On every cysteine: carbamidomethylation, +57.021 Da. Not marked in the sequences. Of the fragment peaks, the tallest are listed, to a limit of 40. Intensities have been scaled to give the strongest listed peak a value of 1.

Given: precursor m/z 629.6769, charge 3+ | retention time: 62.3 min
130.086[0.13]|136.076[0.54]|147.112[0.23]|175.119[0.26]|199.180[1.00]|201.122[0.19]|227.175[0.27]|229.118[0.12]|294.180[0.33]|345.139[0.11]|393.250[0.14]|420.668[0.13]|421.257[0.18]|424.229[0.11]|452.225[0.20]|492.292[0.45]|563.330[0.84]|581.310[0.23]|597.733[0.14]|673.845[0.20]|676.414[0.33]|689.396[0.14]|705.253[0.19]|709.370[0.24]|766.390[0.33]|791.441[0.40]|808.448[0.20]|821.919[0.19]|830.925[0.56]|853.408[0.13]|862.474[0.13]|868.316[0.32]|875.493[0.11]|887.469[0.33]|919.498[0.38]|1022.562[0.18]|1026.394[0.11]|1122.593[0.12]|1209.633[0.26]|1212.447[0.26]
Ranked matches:
1) ILGSGLHSSQVVQGMVFK, 99%
Mods: none | Elemental formula: C84H139N23O24S | Monoisotopic mass: 1886.0084 Da | Mass error: +0.2 ppm | Share of listed intensity explained: 40% | Protein match: T-complex protein 1 subunit theta (100116313, A0A7M7J578) | Protein positions: 212-229 | Organism: Nasonia vitripennis
Peaks accounted for: y1-17 at 130.086, y1 at 147.112, a2 at 199.180, b2 at 227.175, y2 at 294.180, y3 at 393.250, y5 at 581.310, y12^2 at 673.845, y6 at 709.370, y16-18^2 at 821.919, y16^2 at 830.925, y17^2 at 887.469, y10 at 1122.593, y11 at 1209.633
Probably co-isolated: SDRCEGYTGADLAAFVR (3+, m/z 629.96): y1 at 175.119, y3 at 421.257, y4 at 492.292, y5 at 563.330, y6 at 676.414, y7 at 791.441, y8 at 862.474, y9 at 919.498, b9 at 1026.394

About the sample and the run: Source species: Nasonia vitripennis. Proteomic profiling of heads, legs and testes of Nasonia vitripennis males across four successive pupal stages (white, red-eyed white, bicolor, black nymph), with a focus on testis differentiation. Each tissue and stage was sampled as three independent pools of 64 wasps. The digest was prepared with trypsin. Data were collected on Q Exactive HF.